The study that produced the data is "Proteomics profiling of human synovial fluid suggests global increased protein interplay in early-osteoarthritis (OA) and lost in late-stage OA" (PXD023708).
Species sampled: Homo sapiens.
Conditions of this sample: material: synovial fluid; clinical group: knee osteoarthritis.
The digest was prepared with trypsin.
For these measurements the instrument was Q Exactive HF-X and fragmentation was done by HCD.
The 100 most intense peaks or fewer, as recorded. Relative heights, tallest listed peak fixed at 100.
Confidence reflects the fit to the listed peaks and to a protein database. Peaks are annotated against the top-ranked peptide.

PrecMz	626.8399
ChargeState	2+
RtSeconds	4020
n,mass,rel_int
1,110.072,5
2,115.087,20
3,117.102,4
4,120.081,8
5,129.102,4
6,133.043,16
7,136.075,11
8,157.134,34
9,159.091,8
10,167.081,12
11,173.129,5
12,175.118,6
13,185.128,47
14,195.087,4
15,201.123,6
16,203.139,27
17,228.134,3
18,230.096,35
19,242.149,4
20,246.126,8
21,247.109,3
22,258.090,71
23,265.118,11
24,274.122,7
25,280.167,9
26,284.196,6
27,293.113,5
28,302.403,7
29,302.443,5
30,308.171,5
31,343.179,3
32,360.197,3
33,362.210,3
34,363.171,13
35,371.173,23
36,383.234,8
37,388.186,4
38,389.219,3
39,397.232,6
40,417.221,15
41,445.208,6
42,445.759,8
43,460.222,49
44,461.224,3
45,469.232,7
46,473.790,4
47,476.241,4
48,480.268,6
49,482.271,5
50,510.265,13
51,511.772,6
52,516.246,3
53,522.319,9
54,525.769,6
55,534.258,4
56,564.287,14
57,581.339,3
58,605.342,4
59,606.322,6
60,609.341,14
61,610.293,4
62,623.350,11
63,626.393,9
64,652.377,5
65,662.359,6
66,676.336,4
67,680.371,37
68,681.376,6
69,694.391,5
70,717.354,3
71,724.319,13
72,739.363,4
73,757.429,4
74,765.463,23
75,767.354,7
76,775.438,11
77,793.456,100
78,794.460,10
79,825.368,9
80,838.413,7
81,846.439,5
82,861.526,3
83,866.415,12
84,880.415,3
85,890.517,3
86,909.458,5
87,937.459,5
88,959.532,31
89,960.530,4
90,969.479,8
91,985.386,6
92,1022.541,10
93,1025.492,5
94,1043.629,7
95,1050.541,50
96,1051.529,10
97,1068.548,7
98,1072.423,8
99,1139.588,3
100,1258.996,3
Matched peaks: 110.072 is imm. H; 133.043 is imm. C(cam); 157.134 is a2; 173.129 is VT-CO internal; 185.128 is b2; 195.087 is HG internal; 201.123 is VT internal; 203.139 is y2; 230.096 is PC[Carbamidomethyl]-CO internal; 246.126 is C[Carbamidomethyl]L-CO internal; 258.090 is PC[Carbamidomethyl] internal; 274.122 is C[Carbamidomethyl]L internal; 284.196 is b3; 308.171 is HGL internal; 363.171 is y3; 371.173 is LPC[Carbamidomethyl] internal; 397.232 is b8++; 445.759 is b9++; 460.222 is y4; 461.224 is y4 M+1; 476.241 is y9-H2O++; 525.769 is b10++; 605.342 is b6-H2O; 623.350 is b6; 652.377 is a7; 662.359 is b7-H2O; 680.371 is b7; 681.376 is b7 M+1; 765.463 is a8; 775.438 is b8-H2O; 793.456 is b8; 794.460 is b8 M+1; 890.517 is b9; 969.479 is y9; 1022.541 is a10; 1050.541 is b10; 1068.548 is y10; 1139.588 is y11
Matches:
1. LAVTTHGLPC[Carbamidomethyl]LA [confident, 99%]
Monoisotopic mass: 1251.6645 Da; Cleavages seen: 8 of 11; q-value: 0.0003; Protein match: Prothrombin (F2, P00734); Protein's organism: Homo sapiens; Order not shown by the fragments: T4-H6, L11-A12